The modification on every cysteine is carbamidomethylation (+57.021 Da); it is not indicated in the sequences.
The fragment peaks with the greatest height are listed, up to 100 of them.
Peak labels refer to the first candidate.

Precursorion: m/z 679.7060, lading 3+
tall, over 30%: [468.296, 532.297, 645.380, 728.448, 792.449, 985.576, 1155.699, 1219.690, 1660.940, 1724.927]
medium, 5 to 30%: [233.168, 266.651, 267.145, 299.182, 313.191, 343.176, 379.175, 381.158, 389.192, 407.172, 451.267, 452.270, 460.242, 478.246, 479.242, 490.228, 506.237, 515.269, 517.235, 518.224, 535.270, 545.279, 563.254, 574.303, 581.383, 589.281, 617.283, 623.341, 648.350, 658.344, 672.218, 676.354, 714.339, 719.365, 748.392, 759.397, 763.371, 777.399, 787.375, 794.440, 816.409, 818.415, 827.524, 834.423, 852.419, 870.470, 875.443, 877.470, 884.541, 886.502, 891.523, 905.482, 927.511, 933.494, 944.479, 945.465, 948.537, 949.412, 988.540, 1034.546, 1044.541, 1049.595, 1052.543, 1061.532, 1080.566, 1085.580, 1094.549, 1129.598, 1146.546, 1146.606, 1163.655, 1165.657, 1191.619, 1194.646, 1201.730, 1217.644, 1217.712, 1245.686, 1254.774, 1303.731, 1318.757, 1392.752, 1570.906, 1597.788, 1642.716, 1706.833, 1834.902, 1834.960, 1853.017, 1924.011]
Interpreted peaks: 532.297 [y4], 266.651 [y4²⁺], 645.380 [y5], 792.449 [y6], 891.523 [y7], 948.537 [y8], 1049.595 [y9], 1219.690 [y11], 1318.757 [y12], 1724.927 [y16], 1853.017 [y17], 1924.011 [y18], 313.191 [b3], 719.365 [b7], 818.415 [b8], 875.443 [b9], 988.540 [b10], 545.279 [b11²⁺], 1146.606 [b12], 1245.686 [b13], 623.341 [b13²⁺], 1392.752 [b14], 468.296 [y4-CH4SO], 515.269 [y4-NH3], 581.383 [y5-CH4SO], 728.448 [y6-CH4SO], 827.524 [y7-CH4SO], 884.541 [y8-CH4SO], 1155.699 [y11-CH4SO], 777.399 [y14-NH3²⁺], 1834.960 [y17-H2O], 407.172 [int. PGDH], 506.237 [int. PGDHV]
Leading candidate: LAQPGDHVGITGVFLPM(ox)LR (99%)
Chemical formula: C92H149N25O25S; Calculated mass: 2036.0877 Da; Bonds covered: 12 of 18; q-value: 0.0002; Measured neutral mass: 2036.096 Da

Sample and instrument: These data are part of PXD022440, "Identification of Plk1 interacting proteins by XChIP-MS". The analysed material came from Xenopus laevis. Sample details: material: chromatin immunoprecipitate from sperm nuclei replicated in egg extract; extract: formaldehyde cross-linked chromatin immunoprecipitation, in-gel tryptic digest. The proteins had been digested by trypsin. These spectra were measured on TripleTOF 4600.